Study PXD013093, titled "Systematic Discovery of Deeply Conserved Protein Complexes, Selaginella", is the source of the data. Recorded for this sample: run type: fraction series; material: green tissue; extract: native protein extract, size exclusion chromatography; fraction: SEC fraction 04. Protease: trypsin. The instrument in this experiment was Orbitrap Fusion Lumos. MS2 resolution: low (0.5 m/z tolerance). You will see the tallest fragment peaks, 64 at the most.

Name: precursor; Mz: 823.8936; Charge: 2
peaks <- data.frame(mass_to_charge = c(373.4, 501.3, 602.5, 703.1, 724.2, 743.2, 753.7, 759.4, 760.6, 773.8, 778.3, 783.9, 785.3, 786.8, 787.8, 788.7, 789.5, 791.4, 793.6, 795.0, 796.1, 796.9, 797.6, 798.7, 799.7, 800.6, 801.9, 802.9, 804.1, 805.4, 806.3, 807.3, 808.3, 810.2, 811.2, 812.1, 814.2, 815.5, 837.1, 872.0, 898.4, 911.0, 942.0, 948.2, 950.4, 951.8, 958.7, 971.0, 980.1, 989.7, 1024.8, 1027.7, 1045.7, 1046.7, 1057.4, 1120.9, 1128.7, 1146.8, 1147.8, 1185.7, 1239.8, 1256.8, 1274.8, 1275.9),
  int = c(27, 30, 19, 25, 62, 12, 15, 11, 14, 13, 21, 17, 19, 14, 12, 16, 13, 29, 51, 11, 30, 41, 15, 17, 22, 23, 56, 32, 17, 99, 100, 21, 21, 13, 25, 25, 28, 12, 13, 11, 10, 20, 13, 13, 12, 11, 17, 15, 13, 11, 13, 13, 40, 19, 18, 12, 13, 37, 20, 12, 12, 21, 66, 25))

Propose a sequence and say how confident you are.
ELEETSDQLTGAPEK
Probability: 0.99

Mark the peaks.
y3 373.4, y9 958.7, y10 1045.7, y11 1146.8, y13++ 703.1, b12 1274.8, b11-H2O 1185.7, b12-H2O 1256.8, b4 or y5 501.3, b5 or y6 602.5, b9-H2O or y10-H2O 1027.7, b10-H2O or y11-H2O 1128.7, y10 isotope 1046.7, y11 isotope 1147.8

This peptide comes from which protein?
Uncharacterized protein (SELMODRAFT_448920, D8TB65), residues 505 to 519.

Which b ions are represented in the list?
b12.

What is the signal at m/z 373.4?
m/z 373.4 is assigned as y3, that is, the last 3 residues (PEK), charge 1+.